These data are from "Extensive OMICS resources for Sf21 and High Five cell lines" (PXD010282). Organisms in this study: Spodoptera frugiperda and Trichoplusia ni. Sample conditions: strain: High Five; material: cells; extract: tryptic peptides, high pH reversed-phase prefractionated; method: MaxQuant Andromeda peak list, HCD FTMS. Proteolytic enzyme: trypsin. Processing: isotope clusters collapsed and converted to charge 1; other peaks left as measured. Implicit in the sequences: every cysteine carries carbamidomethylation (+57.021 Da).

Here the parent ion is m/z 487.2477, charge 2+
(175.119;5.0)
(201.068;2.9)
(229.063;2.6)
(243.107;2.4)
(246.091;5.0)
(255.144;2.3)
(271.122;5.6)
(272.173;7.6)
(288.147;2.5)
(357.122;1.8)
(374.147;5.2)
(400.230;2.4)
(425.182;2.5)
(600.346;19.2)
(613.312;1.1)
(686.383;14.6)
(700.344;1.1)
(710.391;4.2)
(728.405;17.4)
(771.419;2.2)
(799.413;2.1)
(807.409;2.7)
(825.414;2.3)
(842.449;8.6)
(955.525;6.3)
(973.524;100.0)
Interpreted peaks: 175.119 y1, 229.063 b2-NH3, 246.091 b2, 255.144 y2-NH3, 272.173 y2, 357.122 b3-NH3, 374.147 b3, 400.230 y3, 600.346 y5, 710.391 y6-H2O, 728.405 y6, 825.414 y7-NH3, 842.449 y7
Matches:
1. MNQLSQPR, very high, 99%
Chemical formula: C39H68N14O13S
Bonds covered: 6 of 7
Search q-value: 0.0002
Source protein: Maternal protein tudor-like isoform X1 (LOC113498000, A0A7E5VZE7)
Position in protein: 689-696
Species: Trichoplusia ni
Neutral mass: 972.481 Da